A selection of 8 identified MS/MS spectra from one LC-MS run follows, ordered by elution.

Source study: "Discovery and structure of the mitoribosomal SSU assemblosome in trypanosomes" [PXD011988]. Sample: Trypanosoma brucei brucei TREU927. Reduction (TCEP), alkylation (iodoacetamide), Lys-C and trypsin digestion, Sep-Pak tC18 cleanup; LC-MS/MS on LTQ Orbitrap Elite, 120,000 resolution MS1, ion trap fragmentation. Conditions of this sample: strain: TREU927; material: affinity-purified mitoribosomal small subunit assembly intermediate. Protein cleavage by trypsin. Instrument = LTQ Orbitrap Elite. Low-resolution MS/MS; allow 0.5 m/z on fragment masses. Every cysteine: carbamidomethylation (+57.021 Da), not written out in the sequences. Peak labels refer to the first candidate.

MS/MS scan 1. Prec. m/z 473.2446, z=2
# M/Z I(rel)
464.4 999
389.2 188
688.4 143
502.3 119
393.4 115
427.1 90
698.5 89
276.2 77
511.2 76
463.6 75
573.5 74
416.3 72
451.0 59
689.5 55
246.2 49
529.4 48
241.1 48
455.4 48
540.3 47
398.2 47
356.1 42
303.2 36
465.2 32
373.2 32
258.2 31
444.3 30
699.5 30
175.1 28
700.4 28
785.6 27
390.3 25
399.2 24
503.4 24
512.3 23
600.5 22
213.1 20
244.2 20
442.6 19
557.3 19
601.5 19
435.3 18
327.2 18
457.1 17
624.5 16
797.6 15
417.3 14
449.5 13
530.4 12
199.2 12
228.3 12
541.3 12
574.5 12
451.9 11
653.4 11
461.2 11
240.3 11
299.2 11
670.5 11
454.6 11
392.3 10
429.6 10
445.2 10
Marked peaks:
y1 175.1
y2 276.2
b3 373.2
y3 389.2
y3 isotope 390.3
y7^2+ 393.4
b4-NH3 427.1
b4 444.3
b4 isotope 445.2
parent-H2O^2+ 464.4
y4 502.3
y4 isotope 503.4
y5 573.5
y5 isotope 574.5
y6 688.4
y6 isotope 689.5
y7 785.6
Proposed peptide: CPDALITR
P(correct): 99%
Close rivals: none close
Protein match: Large ribosomal subunit protein bL21m (Tb07.5F10.440, Q57UP4); Taxon: Trypanosoma brucei

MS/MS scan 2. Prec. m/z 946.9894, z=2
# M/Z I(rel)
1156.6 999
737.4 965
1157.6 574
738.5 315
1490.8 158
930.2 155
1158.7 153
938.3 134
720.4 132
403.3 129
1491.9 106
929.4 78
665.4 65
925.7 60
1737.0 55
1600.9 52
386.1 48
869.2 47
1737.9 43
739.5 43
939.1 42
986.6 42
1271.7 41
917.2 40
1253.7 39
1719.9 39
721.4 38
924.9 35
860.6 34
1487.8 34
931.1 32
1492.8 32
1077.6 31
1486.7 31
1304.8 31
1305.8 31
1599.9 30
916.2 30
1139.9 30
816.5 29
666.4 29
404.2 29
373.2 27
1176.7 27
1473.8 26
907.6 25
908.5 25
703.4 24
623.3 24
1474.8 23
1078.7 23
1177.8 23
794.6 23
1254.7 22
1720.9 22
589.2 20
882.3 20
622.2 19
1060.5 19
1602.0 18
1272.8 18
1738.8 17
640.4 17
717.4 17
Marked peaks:
y3-NH3 386.1
y3 403.3
y3 isotope 404.2
y5 589.2
y6 717.4
b6-NH3 720.4
b6-NH3 isotope 721.4
b6 737.4
b6 isotope 738.5
y7 816.5
y16^2+ 869.2
b8 907.6
y8 929.4
parent-H2O^2+ 938.3
y9 986.6
b10-NH3 1060.5
b10 1077.6
b10 isotope 1078.7
y11 1156.6
y11 isotope 1157.6
b11 1176.7
b11 isotope 1177.8
y12-H2O 1253.7
y12 1271.7
y12 isotope 1272.8
b12 1304.8
b12 isotope 1305.8
b14-NH3 1473.8
b14-NH3 isotope 1474.8
y14 1486.7
y14 isotope 1487.8
b14 1490.8
b14 isotope 1491.9
y15 1599.9
y16-NH3 1719.9
y16-NH3 isotope 1720.9
y16 1737.0
y16 isotope 1737.9
Proposed peptide: RHLTNDGLGIVQGEPMR
P(correct): 99%
Close rivals: none close
Protein match: C2 domain-containing protein (Tb04.29M18.770, Q583I5); Taxon: Trypanosoma brucei

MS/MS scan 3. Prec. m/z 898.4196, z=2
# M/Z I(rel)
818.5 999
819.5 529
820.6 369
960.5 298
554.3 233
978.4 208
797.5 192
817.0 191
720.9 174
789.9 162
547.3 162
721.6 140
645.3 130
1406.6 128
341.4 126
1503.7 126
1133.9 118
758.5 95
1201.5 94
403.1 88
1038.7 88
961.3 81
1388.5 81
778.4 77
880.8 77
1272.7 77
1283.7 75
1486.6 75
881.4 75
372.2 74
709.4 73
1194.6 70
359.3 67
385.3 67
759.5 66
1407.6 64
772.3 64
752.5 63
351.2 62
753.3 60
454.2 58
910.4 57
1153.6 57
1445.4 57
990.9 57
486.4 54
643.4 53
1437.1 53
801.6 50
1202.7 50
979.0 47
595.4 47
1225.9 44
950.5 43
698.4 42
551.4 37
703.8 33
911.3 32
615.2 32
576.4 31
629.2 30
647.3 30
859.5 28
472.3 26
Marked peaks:
b4 351.2
a5 486.4
y5 595.4
b6 643.4
b7 758.5
y8 1038.7
y9 1153.6
b10 1201.5
b11 1272.7
Proposed peptide: GVHGYEDKWEADVYK
P(correct): 90%
Close rivals: none close
Protein match: Uncharacterized protein (Tb10.26.0050, Q389F9); Taxon: Trypanosoma brucei

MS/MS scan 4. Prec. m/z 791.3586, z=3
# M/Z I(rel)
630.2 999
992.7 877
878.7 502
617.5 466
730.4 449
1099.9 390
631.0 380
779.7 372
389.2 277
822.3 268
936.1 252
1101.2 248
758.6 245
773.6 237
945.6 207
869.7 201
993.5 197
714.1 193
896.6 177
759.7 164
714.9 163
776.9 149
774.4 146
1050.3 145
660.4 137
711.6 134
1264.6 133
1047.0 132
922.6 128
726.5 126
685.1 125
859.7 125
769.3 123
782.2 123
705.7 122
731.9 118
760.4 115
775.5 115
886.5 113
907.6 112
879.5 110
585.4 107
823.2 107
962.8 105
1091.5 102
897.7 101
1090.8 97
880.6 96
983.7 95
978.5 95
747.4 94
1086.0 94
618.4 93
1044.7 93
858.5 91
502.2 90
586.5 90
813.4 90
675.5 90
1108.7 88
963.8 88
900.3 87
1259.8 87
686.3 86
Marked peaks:
y3 389.2
y4 502.2
y5 617.5
y5 isotope 618.4
y6 730.4
y12^2+ 758.6
y7 858.5
b15^2+ 878.7
y8 945.6
b17^2+ 992.7
b19^2+ 1099.9
y9 or y19^2+ 1108.7
b11 1264.6
Proposed peptide: RVNDAEGDDEYYSQLDIDVR
P(correct): 99%
Close rivals: none close

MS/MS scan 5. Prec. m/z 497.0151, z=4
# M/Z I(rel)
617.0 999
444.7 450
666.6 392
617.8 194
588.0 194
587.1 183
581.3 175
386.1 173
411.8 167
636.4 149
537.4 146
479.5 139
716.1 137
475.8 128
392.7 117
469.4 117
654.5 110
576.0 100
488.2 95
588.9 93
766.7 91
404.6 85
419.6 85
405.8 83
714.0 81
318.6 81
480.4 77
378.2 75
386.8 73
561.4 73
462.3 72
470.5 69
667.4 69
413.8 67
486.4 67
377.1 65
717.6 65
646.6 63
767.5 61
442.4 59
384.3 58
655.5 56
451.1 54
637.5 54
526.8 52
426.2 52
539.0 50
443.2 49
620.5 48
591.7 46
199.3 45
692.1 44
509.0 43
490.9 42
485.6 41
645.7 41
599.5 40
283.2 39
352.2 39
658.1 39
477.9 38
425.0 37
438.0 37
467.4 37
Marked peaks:
y9^3+ 392.7
y10^3+ 411.8
y11^3+ 444.7
b9^2+ 479.5
y15^3+ 587.1
y10^2+ 617.0
b6-H2O 636.4
b6 654.5
b6 isotope 655.5
y11^2+ 666.6
y12^2+ 716.1
y13^2+ 766.7
Proposed peptide: IINITVVGFDGHPYHFR
P(correct): 90%
Close rivals: none close
Protein match: Uncharacterized protein (Tb05.3C6.760, Q582B2); Taxon: Trypanosoma brucei

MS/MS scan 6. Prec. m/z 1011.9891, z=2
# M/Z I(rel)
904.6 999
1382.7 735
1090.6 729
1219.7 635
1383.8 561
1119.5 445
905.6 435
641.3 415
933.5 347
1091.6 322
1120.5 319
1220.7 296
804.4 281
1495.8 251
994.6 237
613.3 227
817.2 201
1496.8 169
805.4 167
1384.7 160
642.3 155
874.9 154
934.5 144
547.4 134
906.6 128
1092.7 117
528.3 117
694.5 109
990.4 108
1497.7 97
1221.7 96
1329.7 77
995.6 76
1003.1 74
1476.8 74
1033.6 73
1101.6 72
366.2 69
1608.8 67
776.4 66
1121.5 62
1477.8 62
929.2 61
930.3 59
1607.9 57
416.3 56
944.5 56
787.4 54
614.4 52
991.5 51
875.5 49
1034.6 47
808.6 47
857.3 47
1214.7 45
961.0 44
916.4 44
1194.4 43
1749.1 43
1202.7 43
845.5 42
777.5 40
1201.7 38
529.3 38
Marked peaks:
y3 416.3
b4 528.3
y4 547.4
a5 613.3
b5 641.3
b5 isotope 642.3
y5 694.5
a6 776.4
b6-NH3 787.4
b6 804.4
b6 isotope 805.4
y13^2+ 817.2
y14^2+ 874.9
y7 904.6
y7 isotope 905.6
b7-NH3 916.4
b7 933.5
b7 isotope 934.5
b8 990.4
b8 isotope 991.5
parent-H2O^2+ 1003.1
y8 1033.6
y8 isotope 1034.6
y9 1090.6
y9 isotope 1091.6
b9-H2O 1101.6
b9 1119.5
b9 isotope 1120.5
y10-H2O 1201.7
y10-NH3 1202.7
y10 1219.7
y10 isotope 1220.7
b11 1329.7
y11 1382.7
y11 isotope 1383.8
b12 1476.8
y12 1495.8
y12 isotope 1496.8
b13 1607.9
b13 isotope 1608.8
Proposed peptide: FQDHLYEGEPLFMQLR
P(correct): 99%
Close rivals: none close
Protein match: Phosphotyrosine protein phosphatase I domain-containing protein (Tb09.160.2100, Q38FI3); Taxon: Trypanosoma brucei

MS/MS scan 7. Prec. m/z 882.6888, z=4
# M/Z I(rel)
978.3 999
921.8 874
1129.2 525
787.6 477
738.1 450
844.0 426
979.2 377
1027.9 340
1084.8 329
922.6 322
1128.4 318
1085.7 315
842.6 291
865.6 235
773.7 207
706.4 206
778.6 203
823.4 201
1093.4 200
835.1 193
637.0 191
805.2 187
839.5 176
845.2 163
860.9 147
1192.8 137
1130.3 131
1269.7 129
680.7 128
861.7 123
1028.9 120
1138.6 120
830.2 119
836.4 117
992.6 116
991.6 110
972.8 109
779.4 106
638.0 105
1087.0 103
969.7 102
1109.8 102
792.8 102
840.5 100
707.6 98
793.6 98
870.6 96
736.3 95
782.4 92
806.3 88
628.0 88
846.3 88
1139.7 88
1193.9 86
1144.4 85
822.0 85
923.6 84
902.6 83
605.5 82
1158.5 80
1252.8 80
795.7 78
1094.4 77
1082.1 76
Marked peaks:
b11^2+ 637.0
y6 706.4
y6 isotope 707.6
b6 736.3
b13^2+ 738.1
b14^2+ 787.6
y21^3+ 795.7
b7 823.4
b15^2+ 844.0
y16^2+ 921.8
b18^2+ 972.8
y17^2+ 978.3
y8 991.6
y18^2+ 1027.9
y19^2+ 1084.8
y20^2+ 1128.4
y9 or b21^2+ 1138.6
b10 1144.4
y21^2+ 1192.8
Proposed peptide: LHKEDLSYGTQSDVIASVNAFNFWVTSHYAK
P(correct): 99%
Close rivals: none close
Protein match: RNA editing associated helicase 2 (REH2, Q581T1); Taxon: Trypanosoma brucei

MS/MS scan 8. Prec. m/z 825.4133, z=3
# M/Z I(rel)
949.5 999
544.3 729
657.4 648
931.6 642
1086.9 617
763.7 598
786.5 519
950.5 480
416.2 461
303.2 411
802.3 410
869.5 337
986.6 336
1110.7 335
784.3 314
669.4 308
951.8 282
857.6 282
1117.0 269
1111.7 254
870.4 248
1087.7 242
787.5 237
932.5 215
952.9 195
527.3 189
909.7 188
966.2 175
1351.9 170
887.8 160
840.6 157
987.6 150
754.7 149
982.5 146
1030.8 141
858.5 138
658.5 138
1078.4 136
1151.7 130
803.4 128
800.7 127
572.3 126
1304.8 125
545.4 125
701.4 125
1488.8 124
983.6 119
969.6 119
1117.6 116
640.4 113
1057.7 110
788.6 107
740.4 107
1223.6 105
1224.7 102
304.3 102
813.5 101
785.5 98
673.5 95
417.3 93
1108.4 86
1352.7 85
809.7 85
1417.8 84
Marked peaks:
y2 303.2
y3 416.2
y3 isotope 417.3
y4-NH3 527.3
y4 544.3
y4 isotope 545.4
b5 572.3
y5-NH3 640.4
y5 657.4
y5 isotope 658.5
b6 701.4
y13^2+ 763.7
b7-H2O 784.3
b7-H2O isotope 785.5
y6 786.5
y6 isotope 787.5
b7 802.3
b7 isotope 803.4
b14^2+ 809.7
y7 857.6
y7 isotope 858.5
y15^2+ 887.8
b16^2+ 909.7
b8-H2O 931.6
b8-H2O isotope 932.5
b8 949.5
b8 isotope 950.5
b17^2+ 966.2
y8 986.6
y8 isotope 987.6
y9 1057.7
b19^2+ 1086.9
y19^2+ 1117.0
b12 1417.8
b13 1488.8
Proposed peptide: IEESLETFPEELAEAELQLQR
P(correct): 99%
Close rivals: none close
Protein match: Uncharacterized protein (Tb08.28L1.130, Q57YZ6); Taxon: Trypanosoma brucei